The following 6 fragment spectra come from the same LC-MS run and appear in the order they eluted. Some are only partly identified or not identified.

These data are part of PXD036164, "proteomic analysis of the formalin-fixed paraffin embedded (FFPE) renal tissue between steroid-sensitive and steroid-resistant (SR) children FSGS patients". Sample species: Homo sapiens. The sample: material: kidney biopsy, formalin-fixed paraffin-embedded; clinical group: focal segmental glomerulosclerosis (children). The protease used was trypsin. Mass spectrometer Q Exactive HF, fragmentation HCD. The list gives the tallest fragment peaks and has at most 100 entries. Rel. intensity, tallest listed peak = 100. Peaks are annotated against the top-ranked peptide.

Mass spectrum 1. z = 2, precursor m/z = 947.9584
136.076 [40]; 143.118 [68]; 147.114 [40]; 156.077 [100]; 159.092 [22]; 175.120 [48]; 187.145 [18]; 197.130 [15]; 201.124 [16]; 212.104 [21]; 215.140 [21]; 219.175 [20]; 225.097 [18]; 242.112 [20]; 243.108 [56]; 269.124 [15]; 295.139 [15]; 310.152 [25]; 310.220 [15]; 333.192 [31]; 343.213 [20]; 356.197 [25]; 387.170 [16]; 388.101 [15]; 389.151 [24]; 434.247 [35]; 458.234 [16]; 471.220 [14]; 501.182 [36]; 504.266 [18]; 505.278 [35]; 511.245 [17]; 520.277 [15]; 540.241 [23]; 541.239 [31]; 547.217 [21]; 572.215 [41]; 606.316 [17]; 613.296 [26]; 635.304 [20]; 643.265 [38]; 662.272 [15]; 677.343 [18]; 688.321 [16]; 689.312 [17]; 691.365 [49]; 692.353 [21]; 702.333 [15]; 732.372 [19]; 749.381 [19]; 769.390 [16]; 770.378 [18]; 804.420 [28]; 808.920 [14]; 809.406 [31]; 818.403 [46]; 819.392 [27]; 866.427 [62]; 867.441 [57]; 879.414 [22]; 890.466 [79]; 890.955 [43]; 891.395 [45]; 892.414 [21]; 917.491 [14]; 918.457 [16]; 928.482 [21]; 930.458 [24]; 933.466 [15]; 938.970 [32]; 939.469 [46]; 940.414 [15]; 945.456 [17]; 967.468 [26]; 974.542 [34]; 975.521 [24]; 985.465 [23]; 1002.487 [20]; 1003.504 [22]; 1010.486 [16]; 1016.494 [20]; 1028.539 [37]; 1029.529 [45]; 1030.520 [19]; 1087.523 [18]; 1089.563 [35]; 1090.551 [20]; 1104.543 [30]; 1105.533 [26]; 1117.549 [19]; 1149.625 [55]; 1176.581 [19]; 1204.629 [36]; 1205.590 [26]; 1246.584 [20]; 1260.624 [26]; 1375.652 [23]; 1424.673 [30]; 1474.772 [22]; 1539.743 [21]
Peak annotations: 147.114 = y1 | 504.266 = y4 | 732.372 = y6 | 1016.494 = y8 | 1117.549 = y9 | 1246.584 = y10 | 891.395 = y14(2+) | 389.151 = b3
Candidates:
1. LC(cam)DFLETHFLDEEVK 65%

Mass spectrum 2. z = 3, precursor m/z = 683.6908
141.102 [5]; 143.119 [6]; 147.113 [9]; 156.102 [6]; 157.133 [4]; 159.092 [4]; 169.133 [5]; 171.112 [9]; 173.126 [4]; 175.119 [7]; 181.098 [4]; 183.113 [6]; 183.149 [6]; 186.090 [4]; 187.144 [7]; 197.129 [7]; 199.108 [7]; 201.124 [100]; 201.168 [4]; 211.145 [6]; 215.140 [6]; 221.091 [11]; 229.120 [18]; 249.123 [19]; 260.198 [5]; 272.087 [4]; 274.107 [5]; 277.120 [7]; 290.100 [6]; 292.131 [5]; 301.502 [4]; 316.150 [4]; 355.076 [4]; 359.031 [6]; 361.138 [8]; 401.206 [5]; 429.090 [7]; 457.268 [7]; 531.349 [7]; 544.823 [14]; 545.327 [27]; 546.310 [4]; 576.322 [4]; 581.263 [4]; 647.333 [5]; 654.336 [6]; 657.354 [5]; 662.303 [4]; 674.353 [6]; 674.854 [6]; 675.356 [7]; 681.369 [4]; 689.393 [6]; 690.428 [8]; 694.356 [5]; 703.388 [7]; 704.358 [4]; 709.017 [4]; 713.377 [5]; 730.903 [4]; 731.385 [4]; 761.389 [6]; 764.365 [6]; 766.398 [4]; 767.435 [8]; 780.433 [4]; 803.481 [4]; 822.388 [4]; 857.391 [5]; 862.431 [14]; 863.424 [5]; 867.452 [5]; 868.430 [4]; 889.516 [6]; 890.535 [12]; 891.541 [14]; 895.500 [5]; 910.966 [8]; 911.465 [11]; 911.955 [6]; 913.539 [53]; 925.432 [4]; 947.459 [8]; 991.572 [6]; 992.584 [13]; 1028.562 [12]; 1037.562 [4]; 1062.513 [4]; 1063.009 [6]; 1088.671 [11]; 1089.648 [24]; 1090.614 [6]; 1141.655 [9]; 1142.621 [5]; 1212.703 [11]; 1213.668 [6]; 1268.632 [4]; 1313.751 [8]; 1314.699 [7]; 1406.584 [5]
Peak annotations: 147.113 = y1 | 260.198 = y2 | 531.349 = y4 | 703.388 = y6 | 913.539 = y8 | 457.268 = y8(2+) | 1028.562 = y9 | 1141.655 = y10 | 1212.703 = y11 | 1313.751 = y12 | 730.903 = y13(2+) | 867.452 = y16(2+) | 910.966 = y17(2+) | 229.120 = b2 | 316.150 = b3 | 822.388 = b16-NH3(2+) | 201.124 = a2 | 272.087 = internal SSD-H2O | 290.100 = internal SSD | 361.138 = internal SSDA | 401.206 = internal TALD | 911.465 = y17(2+) isotope
Candidates:
1. DISSDAFTALDPLGDK(me)EIK 65%
2. DISSDAFTALDPLGDKE(me)IK 25%
The fragments leave the site open.

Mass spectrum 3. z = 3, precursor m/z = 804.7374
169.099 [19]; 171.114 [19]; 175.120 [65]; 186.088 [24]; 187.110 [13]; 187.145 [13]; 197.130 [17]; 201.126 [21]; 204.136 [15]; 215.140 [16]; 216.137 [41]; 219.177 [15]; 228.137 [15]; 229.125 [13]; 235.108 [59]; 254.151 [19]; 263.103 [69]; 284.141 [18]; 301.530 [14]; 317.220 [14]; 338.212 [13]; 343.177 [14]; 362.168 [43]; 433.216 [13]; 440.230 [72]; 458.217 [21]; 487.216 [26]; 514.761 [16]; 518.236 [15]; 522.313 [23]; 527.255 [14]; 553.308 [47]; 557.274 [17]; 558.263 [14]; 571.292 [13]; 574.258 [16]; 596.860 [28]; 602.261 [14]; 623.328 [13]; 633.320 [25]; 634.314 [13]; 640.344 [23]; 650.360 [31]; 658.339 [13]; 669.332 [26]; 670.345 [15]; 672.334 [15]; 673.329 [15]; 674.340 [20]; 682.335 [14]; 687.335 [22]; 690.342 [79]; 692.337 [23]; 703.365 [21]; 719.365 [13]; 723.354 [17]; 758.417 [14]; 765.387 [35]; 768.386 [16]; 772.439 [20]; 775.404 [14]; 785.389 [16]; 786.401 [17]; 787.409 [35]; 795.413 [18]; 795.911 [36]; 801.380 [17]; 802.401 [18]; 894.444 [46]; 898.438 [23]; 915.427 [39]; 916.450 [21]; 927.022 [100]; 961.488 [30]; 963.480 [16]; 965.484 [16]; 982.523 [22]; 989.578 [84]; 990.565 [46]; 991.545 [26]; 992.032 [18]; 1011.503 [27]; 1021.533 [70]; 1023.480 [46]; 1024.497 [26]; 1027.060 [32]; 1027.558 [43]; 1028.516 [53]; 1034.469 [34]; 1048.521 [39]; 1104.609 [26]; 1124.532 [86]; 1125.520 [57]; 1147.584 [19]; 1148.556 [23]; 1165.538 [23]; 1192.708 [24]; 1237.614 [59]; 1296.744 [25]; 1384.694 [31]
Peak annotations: 175.120 = y1 | 650.360 = y5 | 765.387 = y6 | 894.444 = y7 | 1023.480 = y8 | 1124.532 = y9 | 1237.614 = y10 | 1384.694 = y11 | 963.480 = y16(2+) | 187.110 = b2 | 487.216 = b4 | 574.258 = b5 | 687.335 = b6 | 801.380 = b7 | 915.427 = b8 | 1028.516 = b9 | 169.099 = b2-H2O | 669.332 = b6-H2O
Candidates:
1. SVNE(cam)SLNNLFITEEDYQALR 60%

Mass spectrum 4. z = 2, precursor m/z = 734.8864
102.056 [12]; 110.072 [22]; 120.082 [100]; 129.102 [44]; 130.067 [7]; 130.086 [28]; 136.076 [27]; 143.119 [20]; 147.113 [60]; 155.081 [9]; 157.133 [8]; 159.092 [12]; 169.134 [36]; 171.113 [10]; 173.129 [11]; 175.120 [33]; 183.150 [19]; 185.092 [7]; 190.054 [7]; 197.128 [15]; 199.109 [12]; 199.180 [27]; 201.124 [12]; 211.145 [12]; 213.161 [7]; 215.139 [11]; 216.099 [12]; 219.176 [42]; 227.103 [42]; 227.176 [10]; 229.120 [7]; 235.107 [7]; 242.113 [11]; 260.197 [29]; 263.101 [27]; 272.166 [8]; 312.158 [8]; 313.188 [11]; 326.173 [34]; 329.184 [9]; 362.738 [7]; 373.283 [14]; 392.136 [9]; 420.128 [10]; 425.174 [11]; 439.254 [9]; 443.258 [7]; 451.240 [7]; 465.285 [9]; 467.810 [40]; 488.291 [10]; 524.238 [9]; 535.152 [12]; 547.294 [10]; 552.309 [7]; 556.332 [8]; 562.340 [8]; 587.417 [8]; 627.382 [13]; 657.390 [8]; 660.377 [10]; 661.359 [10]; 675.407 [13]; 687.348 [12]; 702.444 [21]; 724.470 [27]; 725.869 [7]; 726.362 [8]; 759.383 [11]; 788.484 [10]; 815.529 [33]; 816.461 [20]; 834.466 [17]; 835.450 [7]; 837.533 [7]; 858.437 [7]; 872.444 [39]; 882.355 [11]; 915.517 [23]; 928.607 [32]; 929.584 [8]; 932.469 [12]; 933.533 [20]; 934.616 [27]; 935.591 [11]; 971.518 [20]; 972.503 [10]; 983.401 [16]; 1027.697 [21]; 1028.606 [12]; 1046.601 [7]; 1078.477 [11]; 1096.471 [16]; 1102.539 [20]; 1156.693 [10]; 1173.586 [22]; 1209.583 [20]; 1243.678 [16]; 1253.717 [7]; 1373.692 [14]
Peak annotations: 147.113 = y1 | 260.197 = y2 | 373.283 = y3 | 587.417 = y5 | 724.470 = y6 | 362.738 = y6(2+) | 934.616 = y8 | 467.810 = y8(2+) | 420.128 = b3 | 535.152 = b4 | 882.355 = b7 | 983.401 = b8 | 1096.471 = b9 | 1209.583 = b10 | 129.102 = y1-H2O | 130.086 = y1-NH3 | 1078.477 = b9-H2O | 392.136 = a3 | 725.869 = p-H2O(2+) | 726.362 = p-NH3(2+) | 326.173 = internal DPL | 465.285 = internal LHTL | 562.340 = internal PLHTL | 102.056 = immonium E | 110.072 = immonium H | 120.082 = immonium F
Candidates:
1. C(pyrocam)EFDPLHTLLLK 70%

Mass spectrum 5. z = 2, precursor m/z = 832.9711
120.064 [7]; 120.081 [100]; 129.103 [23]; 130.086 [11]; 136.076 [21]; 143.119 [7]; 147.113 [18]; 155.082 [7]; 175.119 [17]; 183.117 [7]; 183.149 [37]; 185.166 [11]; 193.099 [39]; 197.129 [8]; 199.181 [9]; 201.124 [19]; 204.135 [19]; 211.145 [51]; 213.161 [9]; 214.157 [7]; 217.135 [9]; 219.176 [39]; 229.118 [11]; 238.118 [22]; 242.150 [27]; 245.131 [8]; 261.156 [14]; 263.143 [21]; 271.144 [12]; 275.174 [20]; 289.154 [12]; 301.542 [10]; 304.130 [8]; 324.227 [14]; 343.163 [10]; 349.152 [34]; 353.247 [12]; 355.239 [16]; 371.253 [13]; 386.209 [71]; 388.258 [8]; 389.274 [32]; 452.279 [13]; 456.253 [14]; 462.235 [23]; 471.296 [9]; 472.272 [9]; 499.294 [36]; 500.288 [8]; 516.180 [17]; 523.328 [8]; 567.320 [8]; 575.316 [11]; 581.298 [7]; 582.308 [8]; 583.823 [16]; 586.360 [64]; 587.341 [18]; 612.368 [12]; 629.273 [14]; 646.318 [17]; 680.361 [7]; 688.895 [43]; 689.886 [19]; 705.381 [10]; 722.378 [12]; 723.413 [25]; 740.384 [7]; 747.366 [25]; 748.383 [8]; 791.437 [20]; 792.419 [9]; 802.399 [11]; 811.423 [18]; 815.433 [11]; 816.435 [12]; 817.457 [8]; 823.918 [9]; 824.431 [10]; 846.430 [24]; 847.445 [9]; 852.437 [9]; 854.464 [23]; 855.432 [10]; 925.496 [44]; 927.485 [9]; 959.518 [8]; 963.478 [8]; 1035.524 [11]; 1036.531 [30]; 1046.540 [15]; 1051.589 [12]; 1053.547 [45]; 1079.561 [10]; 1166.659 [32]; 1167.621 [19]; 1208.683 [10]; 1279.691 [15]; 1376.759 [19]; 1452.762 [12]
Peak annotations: 147.113 = y1 | 204.135 = y2 | 275.174 = y3 | 388.258 = y4 | 586.360 = y6 | 723.413 = y7 | 854.464 = y8 | 925.496 = y9 | 1053.547 = y10 | 583.823 = y11(2+) | 1376.759 = y13 | 688.895 = y13(2+) | 289.154 = b2 | 386.209 = b3 | 499.294 = b4 | 612.368 = b5 | 1079.561 = b9 | 129.103 = y1-H2O | 130.086 = y1-NH3 | 471.296 = y5-H2O | 472.272 = y5-NH3 | 1035.524 = y10-H2O | 1036.531 = y10-NH3 | 575.316 = y11-NH3(2+) | 271.144 = b2-H2O | 261.156 = a2 | 242.150 = internal LAG | 324.227 = internal PLI | 523.328 = internal PLIQA | 120.081 = immonium F
Candidates:
1. (fo)-LFPLIQAMHPTLAGK 90%

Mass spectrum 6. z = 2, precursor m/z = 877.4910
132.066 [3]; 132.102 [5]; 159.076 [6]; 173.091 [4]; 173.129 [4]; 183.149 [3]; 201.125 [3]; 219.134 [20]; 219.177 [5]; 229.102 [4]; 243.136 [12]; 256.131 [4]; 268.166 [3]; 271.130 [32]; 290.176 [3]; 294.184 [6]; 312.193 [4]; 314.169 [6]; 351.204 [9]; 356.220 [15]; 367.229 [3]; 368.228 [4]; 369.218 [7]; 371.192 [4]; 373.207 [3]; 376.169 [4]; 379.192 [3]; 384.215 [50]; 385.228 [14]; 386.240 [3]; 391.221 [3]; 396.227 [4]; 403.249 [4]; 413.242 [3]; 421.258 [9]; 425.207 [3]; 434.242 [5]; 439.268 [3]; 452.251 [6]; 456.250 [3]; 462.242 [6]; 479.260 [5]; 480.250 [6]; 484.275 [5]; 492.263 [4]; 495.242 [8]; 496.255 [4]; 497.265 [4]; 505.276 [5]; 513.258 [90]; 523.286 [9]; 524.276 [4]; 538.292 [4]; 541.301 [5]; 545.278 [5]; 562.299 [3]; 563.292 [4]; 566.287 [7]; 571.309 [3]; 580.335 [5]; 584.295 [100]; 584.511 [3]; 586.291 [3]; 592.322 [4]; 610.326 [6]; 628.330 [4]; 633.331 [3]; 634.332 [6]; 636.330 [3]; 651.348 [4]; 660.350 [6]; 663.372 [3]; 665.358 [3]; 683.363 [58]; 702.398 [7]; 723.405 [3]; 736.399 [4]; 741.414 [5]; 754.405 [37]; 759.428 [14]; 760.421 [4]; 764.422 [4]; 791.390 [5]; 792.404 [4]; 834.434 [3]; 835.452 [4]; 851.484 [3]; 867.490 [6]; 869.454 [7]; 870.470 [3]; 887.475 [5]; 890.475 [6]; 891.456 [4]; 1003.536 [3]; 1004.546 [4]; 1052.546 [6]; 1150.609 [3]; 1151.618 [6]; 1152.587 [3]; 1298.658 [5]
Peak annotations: 132.102 = y1 | 219.134 = y2 | 290.176 = y3 | 391.221 = y4 | 492.263 = y5 | 702.398 = y7 | 759.428 = y8 | 887.475 = y9 | 271.130 = b2 | 384.215 = b3 | 513.258 = b4 | 584.295 = b5 | 683.363 = b6 | 754.405 = b7 | 867.490 = b8 | 1052.546 = b10 | 201.125 = y2-H2O | 373.207 = y4-H2O | 741.414 = y8-H2O | 870.470 = y9-NH3 | 495.242 = b4-H2O | 566.287 = b5-H2O | 665.358 = b6-H2O | 736.399 = b7-H2O | 243.136 = a2 | 356.220 = a3 | 159.076 = internal AS | 173.091 = internal TA | 268.166 = internal GPL | 294.184 = internal PLT-H2O | 312.193 = internal PLT | 314.169 = internal IEA | 371.192 = internal EAVA | 396.227 = internal IQGP | 413.242 = internal IEAV | 484.275 = internal PLTTA | 571.309 = internal PLTTAS
Candidates:
1. (fo)-IEIEAVAIQGPLTTASL 90%